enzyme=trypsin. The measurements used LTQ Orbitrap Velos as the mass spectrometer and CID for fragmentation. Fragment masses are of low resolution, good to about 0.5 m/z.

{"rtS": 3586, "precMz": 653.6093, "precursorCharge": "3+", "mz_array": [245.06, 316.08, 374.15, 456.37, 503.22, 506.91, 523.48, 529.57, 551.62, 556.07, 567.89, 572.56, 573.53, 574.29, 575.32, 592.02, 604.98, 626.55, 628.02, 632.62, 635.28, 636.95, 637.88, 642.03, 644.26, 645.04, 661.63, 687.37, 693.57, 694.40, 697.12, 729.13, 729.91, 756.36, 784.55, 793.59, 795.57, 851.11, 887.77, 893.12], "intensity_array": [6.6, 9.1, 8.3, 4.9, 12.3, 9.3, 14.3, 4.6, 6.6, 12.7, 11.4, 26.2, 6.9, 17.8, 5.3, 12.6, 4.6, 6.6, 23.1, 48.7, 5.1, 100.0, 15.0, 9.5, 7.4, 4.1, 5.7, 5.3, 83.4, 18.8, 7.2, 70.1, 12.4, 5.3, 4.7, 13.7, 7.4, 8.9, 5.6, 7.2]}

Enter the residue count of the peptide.
The peptide is 15 residues long.

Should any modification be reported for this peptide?
Yes, the peptide carries cyclisation to pyroglutamate on the N-terminus and oxidation on M12.

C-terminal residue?
Arginine, written R.

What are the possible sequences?
(pyro)-QFDEAIEMTHHM(ox)WER (confidence 90%) or (pyro)-QFDEAIEM(ox)THHMWER (confidence 10%)

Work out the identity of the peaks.
636.95 y9++, 693.57 y10++, 729.13 y11++, 572.56 y8++, 628.02 y9-H2O++, 574.29 b5, 793.59 y12++, 503.22 b4, 567.89 y13+++, 506.91 y7++, 851.11 y13++, 374.15 b3, 893.12 b14++, 575.32 b5 isotope, 687.37 b6, 756.36 y5-H2O, 456.37 y6++, 784.55 y12-H2O++

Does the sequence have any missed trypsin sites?
Missed sites: 0.